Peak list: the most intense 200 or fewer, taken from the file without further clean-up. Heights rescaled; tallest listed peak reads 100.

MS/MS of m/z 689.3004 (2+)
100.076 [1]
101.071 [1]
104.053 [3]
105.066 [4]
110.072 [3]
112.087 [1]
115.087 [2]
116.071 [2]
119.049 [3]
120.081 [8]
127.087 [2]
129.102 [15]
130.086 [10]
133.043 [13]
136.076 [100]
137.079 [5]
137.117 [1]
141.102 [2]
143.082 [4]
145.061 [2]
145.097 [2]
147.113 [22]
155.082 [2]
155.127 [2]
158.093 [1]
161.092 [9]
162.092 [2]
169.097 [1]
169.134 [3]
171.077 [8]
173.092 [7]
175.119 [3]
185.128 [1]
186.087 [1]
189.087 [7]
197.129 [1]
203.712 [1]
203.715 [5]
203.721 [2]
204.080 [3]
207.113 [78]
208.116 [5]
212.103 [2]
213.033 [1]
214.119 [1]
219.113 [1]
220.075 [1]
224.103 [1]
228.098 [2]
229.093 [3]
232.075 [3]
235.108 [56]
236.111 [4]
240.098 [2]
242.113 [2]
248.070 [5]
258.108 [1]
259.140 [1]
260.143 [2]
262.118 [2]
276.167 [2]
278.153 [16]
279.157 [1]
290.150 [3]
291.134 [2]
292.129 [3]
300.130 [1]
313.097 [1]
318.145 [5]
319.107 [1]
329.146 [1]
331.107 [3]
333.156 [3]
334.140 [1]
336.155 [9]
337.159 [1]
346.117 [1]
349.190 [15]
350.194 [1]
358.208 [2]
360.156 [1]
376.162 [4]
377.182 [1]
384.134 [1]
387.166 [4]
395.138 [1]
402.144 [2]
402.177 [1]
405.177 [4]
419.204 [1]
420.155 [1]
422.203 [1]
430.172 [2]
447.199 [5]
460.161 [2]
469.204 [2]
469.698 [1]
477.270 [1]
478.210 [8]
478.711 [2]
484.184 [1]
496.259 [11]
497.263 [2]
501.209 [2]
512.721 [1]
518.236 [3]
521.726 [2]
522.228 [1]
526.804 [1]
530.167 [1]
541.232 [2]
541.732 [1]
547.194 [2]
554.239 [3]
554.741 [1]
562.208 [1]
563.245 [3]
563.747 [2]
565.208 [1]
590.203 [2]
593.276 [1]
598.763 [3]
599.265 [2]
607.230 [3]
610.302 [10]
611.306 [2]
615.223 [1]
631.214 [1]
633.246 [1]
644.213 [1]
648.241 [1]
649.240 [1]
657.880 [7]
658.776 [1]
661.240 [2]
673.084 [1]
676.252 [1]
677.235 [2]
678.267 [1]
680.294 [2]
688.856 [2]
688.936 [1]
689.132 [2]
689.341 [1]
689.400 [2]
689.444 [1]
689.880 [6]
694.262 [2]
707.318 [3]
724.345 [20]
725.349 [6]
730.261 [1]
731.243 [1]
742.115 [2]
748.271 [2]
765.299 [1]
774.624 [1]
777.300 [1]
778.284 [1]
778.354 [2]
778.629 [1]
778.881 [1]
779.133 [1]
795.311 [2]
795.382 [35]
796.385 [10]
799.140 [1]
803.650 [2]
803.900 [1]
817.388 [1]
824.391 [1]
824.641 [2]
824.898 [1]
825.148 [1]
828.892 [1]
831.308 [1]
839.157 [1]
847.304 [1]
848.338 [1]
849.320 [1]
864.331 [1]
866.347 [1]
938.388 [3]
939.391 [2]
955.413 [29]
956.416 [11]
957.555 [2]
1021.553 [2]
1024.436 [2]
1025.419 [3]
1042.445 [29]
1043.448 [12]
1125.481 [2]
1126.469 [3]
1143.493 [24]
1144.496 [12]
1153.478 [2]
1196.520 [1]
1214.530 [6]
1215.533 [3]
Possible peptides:
* YATSC[Carbamidomethyl]ANNFAMK 99%
Modifications: carbamidomethylation on C5
Elemental formula: C58H88N16O19S2
Species: Homo sapiens
Measured neutral mass: 1376.586 Da
Peak assignments: 147.113 = y1, 278.153 = y2, 349.190 = y3, 496.259 = y4, 610.302 = y5, 724.345 = y6, 795.382 = y7, 955.413 = y8, 478.210 = y8++, 1042.445 = y9, 521.726 = y9++, 1143.493 = y10, 1214.530 = y11, 235.108 = b2, 336.155 = b3, 129.102 = y1-H2O, 130.086 = y1-NH3, 260.143 = y2-H2O, 593.276 = y5-NH3, 707.318 = y6-NH3, 778.354 = y7-NH3, 938.388 = y8-NH3, 469.698 = y8-NH3++, 1024.436 = y9-H2O, 1025.419 = y9-NH3, 512.721 = y9-H2O++, 1125.481 = y10-H2O, 1126.469 = y10-NH3, 563.245 = y10-H2O++, 1196.520 = y11-H2O, 598.763 = y11-H2O++, 318.145 = b3-H2O, 405.177 = b4-H2O, 565.208 = b5-H2O, 864.331 = b8-H2O, 207.113 = a2, 680.294 = precursor-H2O++, 145.097 = int(AT-CO), 155.082 = int(AT-H2O), 158.093 = int(AN-CO), 161.092 = int(TS-CO), 171.077 = int(TS-H2O), 173.092 = int(AT), 186.087 = int(AN), 189.087 = int(TS), 204.080 = int(C[Carbamidomethyl]A-CO), 219.113 = int(FA), 220.075 = int(SC[Carbamidomethyl]-CO), 229.093 = int(NN), 232.075 = int(C[Carbamidomethyl]A), 248.070 = int(SC[Carbamidomethyl]), 262.118 = int(NF), 300.130 = int(ANN), 319.107 = int(SC[Carbamidomethyl]A), 333.156 = int(NFA), 346.117 = int(C[Carbamidomethyl]AN), 376.162 = int(NNF), 420.155 = int(ATSC[Carbamidomethyl]), 447.199 = int(ANNF), 460.161 = int(C[Carbamidomethyl]ANN), 104.053 = Imm-M, 120.081 = Imm-F, 133.043 = Imm-C(cam), 136.076 = Imm-Y, 137.079 = Imm-Y M+1, 208.116 = a2 M+1, 236.111 = b2 M+1, 279.157 = y2 M+1, 337.159 = b3 M+1, 350.194 = y3 M+1, 478.711 = y8++ M+1, 497.263 = y4 M+1, 522.228 = y9++ M+1, 563.747 = y10-H2O++ M+1, 599.265 = y11-H2O++ M+1, 611.306 = y5 M+1, 725.349 = y6 M+1, 796.385 = y7 M+1, 939.391 = y8-NH3 M+1, 956.416 = y8 M+1, 1043.448 = y9 M+1, 1144.496 = y10 M+1, 1215.533 = y11 M+1

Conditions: Species of origin: Homo sapiens. Experimental condition: strain: HEK293; material: cells; method: SILAC labelling; fraction: 14. Fragmentation method: HCD.